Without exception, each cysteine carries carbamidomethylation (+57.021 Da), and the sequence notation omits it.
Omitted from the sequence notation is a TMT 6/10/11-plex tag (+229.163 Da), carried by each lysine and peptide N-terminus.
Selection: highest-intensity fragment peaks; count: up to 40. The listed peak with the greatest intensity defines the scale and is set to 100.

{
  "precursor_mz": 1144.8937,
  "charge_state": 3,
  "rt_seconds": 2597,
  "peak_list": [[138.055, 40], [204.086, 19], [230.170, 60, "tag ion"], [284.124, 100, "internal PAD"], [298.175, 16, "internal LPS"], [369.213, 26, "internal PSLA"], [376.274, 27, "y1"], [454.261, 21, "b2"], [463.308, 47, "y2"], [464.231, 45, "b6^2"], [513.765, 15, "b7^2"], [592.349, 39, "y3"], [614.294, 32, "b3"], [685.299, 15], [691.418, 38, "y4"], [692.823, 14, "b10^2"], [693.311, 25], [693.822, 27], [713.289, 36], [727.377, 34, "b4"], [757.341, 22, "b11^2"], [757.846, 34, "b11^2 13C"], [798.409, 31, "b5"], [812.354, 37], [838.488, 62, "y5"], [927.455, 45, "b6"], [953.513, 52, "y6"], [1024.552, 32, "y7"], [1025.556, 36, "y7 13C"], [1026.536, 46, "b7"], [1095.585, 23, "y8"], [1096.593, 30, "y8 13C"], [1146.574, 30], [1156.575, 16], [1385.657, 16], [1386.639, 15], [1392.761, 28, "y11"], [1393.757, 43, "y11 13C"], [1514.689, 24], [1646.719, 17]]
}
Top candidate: SHCIAEVENDEMPADLPSLAADFVESK
Conf.: 99%
Elemental formula: C142[13C]8H236N34[15N]2O51S2
Share of listed intensity explained: 76%
Taxon: Homo sapiens
Neutral mass: 3431.659 Da
Order not shown by the fragments: S1-H2, E8-D10, M12-L16, P17-L19

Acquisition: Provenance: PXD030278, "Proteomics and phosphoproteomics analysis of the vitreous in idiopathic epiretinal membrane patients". The sample derives from Homo sapiens. The sample: material: vitreous humor. Proteolytic enzyme: trypsin. Tandem mass spectra were obtained on Orbitrap Exploris 480 by means of HCD fragmentation.